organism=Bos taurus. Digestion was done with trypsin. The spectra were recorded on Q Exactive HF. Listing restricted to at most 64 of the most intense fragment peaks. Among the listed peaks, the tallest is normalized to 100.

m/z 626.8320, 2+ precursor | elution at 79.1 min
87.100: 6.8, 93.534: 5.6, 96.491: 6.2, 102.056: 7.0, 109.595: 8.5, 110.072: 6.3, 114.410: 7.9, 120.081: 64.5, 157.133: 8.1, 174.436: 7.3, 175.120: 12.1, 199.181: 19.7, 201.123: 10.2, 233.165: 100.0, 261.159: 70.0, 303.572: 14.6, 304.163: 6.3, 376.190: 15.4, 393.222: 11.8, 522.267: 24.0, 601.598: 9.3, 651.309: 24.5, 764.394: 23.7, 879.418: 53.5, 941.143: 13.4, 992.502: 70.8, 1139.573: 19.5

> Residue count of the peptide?
Residues: 10.

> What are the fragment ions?
y1 +R: 175.120
y3 +AF: 393.222
y4 +E: 522.267
y5 +E: 651.309
y6 +L: 764.394
y7 +D: 879.418
y8 +L: 992.502
y9 +F: 1139.573
b2 +IF: 261.159
a2: 233.165
imm(E): 102.056
imm(F): 120.081

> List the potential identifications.
1. IFLDLEEAFR (confidence 0.99)

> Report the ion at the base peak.
The m/z 233.165 peak is a2, meaning the first 2 residues (IF), charge 1+, minus CO.

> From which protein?
Cullin 7 (CUL7, E1BK00), residues 625 to 634.

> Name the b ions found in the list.
b2.